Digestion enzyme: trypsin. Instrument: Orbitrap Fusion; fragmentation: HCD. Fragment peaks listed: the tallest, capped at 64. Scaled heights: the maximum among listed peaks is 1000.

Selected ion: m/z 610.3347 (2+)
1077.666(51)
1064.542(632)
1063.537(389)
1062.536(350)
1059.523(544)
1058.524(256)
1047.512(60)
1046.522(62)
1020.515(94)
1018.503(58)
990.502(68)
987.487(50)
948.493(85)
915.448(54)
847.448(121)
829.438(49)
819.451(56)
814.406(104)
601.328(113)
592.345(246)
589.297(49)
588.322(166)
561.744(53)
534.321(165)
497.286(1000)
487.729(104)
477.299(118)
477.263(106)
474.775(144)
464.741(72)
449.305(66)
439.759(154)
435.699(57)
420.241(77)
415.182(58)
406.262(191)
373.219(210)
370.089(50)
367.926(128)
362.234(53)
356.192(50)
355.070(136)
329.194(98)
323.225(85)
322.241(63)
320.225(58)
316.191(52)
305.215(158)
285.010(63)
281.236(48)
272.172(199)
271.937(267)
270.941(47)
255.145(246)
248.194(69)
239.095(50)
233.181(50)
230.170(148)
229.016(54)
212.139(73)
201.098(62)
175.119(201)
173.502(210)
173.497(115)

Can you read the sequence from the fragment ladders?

The precursor ion (m/z 610.3347, charge 2+) has a neutral mass of 1218.655 Da.

The y ions, taken from the C-terminus, build up from water plus a proton (19.018):
y1 175.119: +156.101 = R
y2 272.172: +97.053 = P
y3 373.219: +101.047 = T
y5 589.297: +216.078 = a gap, perhaps D + T, or E + S
y? 814.406: +225.109 = a gap, perhaps P + Q
What is left from the last y ion to MH+: 405.26 = T with the terminal +304.21

For the b series, read from the N-terminus and start from a proton (1.007):
b1 406.262: +405.255 = T with the terminal +304.21
b2 477.299: +71.037 = A
b3 534.321: +57.022 = G
b? 847.448: +313.127 = a gap (residues unknown)
b? 948.493: +101.045 = T
Spacing between the final b ion and MH+ minus water: 253.16 = a gap, perhaps P + R

Given the precursor mass, the b ion at 534.321 and the y ion at 589.297 break bonds that are 97.05 apart: P

Partial sequence: [+304.2071]-TAGP<gap 216.078>TPR.

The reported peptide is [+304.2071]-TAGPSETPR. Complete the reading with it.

SE accounts for the 216.078 gap (calc. 216.075).
The peptide's calculated mass is 1218.653 Da.

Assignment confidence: 99%
Assignments: y1+ at 175.119, y2+ at 272.172, y3+ at 373.219, y5+ at 589.297, y8+ at 814.406, b1+ at 406.262, b2+ at 477.299, b3+ at 534.321, b6+ at 847.448, b7+ at 948.493, y2-NH3+ at 255.145, y3-NH3+ at 356.192, b6-H2O+ at 829.438, a2+ at 449.305, a6+ at 819.451, parent-H2O++ at 601.328, internal PSET at 415.182, intact tag at 305.215